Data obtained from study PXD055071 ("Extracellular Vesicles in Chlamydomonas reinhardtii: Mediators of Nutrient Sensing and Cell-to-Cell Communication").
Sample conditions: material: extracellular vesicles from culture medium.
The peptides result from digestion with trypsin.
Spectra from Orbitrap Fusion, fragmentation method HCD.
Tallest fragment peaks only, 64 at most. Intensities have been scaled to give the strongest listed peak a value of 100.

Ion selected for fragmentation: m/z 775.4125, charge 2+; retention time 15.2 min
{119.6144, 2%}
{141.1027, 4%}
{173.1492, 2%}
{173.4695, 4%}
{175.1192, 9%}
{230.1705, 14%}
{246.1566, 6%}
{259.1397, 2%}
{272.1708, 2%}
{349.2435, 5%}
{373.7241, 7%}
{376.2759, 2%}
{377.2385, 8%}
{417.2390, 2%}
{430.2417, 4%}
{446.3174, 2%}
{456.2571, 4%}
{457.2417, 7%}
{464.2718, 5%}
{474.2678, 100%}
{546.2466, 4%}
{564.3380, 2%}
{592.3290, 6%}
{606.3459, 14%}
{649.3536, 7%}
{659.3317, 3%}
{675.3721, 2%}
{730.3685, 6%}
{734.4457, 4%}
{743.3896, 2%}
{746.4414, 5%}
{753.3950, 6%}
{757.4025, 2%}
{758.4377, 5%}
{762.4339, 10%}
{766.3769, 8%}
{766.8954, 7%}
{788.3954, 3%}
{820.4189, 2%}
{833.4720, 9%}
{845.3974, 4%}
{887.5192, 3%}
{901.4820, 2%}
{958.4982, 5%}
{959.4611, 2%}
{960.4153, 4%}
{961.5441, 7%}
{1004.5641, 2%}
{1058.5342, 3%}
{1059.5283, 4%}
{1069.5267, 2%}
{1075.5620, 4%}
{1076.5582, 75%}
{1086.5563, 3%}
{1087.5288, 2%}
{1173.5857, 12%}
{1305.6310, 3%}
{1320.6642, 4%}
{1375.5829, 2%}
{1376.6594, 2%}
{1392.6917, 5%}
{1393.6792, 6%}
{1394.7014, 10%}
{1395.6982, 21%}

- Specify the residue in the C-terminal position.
  R, that is, arginine.

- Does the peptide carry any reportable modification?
  Yes, record a TMT 6/10/11-plex tag on the N-terminus.

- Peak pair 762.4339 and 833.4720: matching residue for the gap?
  Gap of 71.0381 observed, consistent with residue mass 71.0371 for alanine (A).

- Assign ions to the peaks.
  175.1192 is y1 | 474.2678 is y4 | 788.3954 is y7 | 901.4820 is y8 | 958.4982 is y9 | 1086.5563 is y10 | 1173.5857 is y11 | 377.2385 is b1 | 464.2718 is b2 | 592.3290 is b3 | 649.3536 is b4 | 762.4339 is b5 | 833.4720 is b6 | 1076.5582 is b8 | 259.1397 is y2-NH3 | 456.2571 is y4-H2O | 457.2417 is y4-NH3 | 1069.5267 is y10-NH3 | 1059.5283 is b8-NH3 | 349.2435 is a1 | 564.3380 is a3 | 734.4457 is a5 | 766.8954 is parent-NH3^2 | 230.1705 is cleaved tag

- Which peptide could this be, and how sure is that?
  [TMT6plex]-FSQGLAQDPTTR - 99%

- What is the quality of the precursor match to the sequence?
  A theoretical m/z of 775.4122 puts the error at +0.3 ppm.

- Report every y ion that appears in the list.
  y1, y4, y7, y8, y9, y10 and y11.